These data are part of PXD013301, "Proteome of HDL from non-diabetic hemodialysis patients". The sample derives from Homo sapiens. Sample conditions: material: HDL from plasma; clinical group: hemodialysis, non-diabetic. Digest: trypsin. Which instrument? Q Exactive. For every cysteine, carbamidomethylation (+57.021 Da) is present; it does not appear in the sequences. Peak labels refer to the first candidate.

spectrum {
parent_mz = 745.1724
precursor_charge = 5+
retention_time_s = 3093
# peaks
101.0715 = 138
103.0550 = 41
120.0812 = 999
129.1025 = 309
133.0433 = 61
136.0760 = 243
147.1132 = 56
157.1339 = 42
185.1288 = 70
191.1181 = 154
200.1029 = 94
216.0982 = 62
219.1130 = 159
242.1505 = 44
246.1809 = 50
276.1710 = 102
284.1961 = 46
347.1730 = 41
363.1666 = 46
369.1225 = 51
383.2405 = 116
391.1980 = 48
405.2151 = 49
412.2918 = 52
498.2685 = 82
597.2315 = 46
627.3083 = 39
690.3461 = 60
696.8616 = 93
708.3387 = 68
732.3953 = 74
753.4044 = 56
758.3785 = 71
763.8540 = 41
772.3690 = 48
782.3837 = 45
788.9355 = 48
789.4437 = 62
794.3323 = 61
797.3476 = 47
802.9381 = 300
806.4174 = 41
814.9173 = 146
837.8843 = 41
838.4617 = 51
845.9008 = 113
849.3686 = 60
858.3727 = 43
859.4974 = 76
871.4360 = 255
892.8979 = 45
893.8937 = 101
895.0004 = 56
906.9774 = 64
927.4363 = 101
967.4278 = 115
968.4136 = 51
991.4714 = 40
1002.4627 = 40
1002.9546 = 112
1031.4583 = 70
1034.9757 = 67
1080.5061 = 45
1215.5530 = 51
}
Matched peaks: nothing assigned
Sequences that fit: no reliable match